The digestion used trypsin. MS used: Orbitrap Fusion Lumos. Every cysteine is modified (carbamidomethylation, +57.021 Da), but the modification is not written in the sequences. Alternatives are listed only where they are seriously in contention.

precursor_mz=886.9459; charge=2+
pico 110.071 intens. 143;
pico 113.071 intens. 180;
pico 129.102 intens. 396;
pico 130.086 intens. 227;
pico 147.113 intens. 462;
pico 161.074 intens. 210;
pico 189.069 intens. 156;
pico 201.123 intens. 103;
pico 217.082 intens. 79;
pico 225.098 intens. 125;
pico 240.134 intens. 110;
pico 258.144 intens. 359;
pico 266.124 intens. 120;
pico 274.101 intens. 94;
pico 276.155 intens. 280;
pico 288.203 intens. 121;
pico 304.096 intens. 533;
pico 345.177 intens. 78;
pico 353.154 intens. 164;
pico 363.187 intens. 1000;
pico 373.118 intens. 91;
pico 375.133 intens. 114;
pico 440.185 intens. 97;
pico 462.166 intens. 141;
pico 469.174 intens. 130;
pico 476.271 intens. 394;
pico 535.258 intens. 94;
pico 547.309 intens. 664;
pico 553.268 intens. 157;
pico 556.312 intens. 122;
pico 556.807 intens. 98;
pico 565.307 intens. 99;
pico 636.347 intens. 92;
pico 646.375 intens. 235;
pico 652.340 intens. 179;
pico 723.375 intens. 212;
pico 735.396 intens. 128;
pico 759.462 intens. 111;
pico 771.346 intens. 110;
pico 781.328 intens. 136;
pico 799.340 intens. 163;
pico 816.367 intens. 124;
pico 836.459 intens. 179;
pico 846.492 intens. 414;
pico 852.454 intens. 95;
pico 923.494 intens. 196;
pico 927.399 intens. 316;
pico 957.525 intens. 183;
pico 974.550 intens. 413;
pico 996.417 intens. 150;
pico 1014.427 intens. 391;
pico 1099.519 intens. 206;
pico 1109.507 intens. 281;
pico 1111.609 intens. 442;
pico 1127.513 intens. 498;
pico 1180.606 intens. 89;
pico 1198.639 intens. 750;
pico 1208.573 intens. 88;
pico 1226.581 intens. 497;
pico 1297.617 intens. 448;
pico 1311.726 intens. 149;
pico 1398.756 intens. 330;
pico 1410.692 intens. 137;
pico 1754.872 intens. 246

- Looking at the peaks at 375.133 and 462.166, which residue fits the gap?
  The observed gap, 87.033, agrees with the residue mass of serine (S), 87.032.

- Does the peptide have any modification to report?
  No modification to report.

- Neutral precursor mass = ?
  The neutral mass is 1771.877 Da, from (m/z − 1.00728) × 2.

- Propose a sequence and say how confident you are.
  GMDASLSHQSLVALSEK (confident)

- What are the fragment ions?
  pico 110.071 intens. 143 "imm(H)";
pico 113.071 intens. 180 "none";
pico 129.102 intens. 396 "y1-H2O";
pico 130.086 intens. 227 "y1-NH3";
pico 147.113 intens. 462 "y1";
pico 161.074 intens. 210 "a2";
pico 189.069 intens. 156 "b2";
pico 201.123 intens. 103 "SL internal";
pico 217.082 intens. 79 "SE internal";
pico 225.098 intens. 125 "SH internal";
pico 240.134 intens. 110 "none";
pico 258.144 intens. 359 "y2-H2O";
pico 266.124 intens. 120 "HQ internal";
pico 274.101 intens. 94 "DAS internal";
pico 276.155 intens. 280 "y2";
pico 288.203 intens. 121 "none";
pico 304.096 intens. 533 "b3";
pico 345.177 intens. 78 "y3-H2O";
pico 353.154 intens. 164 "SHQ internal";
pico 363.187 intens. 1000 "y3";
pico 373.118 intens. 91 "none";
pico 375.133 intens. 114 "b4";
pico 440.185 intens. 97 "SHQS internal";
pico 462.166 intens. 141 "b5";
pico 469.174 intens. 130 "none";
pico 476.271 intens. 394 "y4";
pico 535.258 intens. 94 "none";
pico 547.309 intens. 664 "y5";
pico 553.268 intens. 157 "none";
pico 556.312 intens. 122 "y10^2+";
pico 556.807 intens. 98 "none";
pico 565.307 intens. 99 "none";
pico 636.347 intens. 92 "none";
pico 646.375 intens. 235 "y6";
pico 652.340 intens. 179 "none";
pico 723.375 intens. 212 "none";
pico 735.396 intens. 128 "y14^2+";
pico 759.462 intens. 111 "y7";
pico 771.346 intens. 110 "a8";
pico 781.328 intens. 136 "b8-H2O";
pico 799.340 intens. 163 "b8";
pico 816.367 intens. 124 "none";
pico 836.459 intens. 179 "none";
pico 846.492 intens. 414 "y8";
pico 852.454 intens. 95 "none";
pico 923.494 intens. 196 "none";
pico 927.399 intens. 316 "b9";
pico 957.525 intens. 183 "y9-NH3";
pico 974.550 intens. 413 "y9";
pico 996.417 intens. 150 "b10-H2O";
pico 1014.427 intens. 391 "b10";
pico 1099.519 intens. 206 "a11";
pico 1109.507 intens. 281 "b11-H2O";
pico 1111.609 intens. 442 "y10";
pico 1127.513 intens. 498 "b11";
pico 1180.606 intens. 89 "none";
pico 1198.639 intens. 750 "y11";
pico 1208.573 intens. 88 "b12-H2O";
pico 1226.581 intens. 497 "b12";
pico 1297.617 intens. 448 "b13";
pico 1311.726 intens. 149 "y12";
pico 1398.756 intens. 330 "y13";
pico 1410.692 intens. 137 "b14";
pico 1754.872 intens. 246 "none"

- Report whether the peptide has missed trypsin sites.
  Zero.

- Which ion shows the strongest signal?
  Ion: y3. m/z: 363.187. Corresponds to the last 3 residues (SEK), charge 1+.